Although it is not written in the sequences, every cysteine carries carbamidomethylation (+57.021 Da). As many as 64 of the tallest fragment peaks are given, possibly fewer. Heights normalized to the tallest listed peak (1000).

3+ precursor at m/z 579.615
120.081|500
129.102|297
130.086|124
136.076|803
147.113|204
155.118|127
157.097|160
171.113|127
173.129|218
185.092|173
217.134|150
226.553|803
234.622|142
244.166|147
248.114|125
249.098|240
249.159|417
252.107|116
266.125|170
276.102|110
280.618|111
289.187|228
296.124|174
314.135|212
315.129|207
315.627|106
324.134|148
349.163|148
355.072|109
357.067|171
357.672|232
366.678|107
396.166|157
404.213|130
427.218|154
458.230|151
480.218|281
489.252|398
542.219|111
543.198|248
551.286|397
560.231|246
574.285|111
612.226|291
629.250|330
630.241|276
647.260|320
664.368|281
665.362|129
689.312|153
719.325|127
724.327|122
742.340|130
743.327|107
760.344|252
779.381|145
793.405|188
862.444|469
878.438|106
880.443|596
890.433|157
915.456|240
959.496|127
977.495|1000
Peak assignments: 147.113: y(1), 289.187: y(3), 404.213: y(4), 551.286: y(5), 664.368: y(6), 793.405: y(7), 880.443: y(8), 977.495: y(9), 489.252: y(9)^2, 266.125: b(2), 560.231: b(4), 280.618: b(4)^2, 647.260: b(5), 324.134: b(5)^2, 760.344: b(6), 129.102: y(1)-18, 130.086: y(1)-17, 248.114: b(2)-18, 249.098: b(2)-17, 396.166: b(3)-17, 542.219: b(4)-18, 543.198: b(4)-17, 629.250: b(5)-18, 630.241: b(5)-17, 315.129: b(5)-18^2, 742.340: b(6)-18, 157.097: int PS-28, 185.092: int PS, 296.124: int PSE-18, 314.135: int PSE, 427.218: int IPSE, 574.285: int PSELF, 689.312: int PSELFD, 120.081: imm. F
Best candidate: QHFM[Oxidation]SIPSELFDAAK [99%]
Chemical formula: C78H117N19O24S
Calculated monoisotopic mass: 1735.8240 Da
Taxon: Fervidobacterium changbaicum
Residues the ladder does not order: Q1-H2, F3-M4

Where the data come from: Sample origin: Fervidobacterium changbaicum. Bead-beating protein extraction, short SDS-PAGE migration, single band excision, cysteine alkylation, trypsin digestion; Exploris 480 data-dependent acquisition, label-free spectral counting. Recorded for this sample: strain: CBS-1; genome: CP026721. Digested with trypsin. Instrument for these spectra: Orbitrap Exploris 480.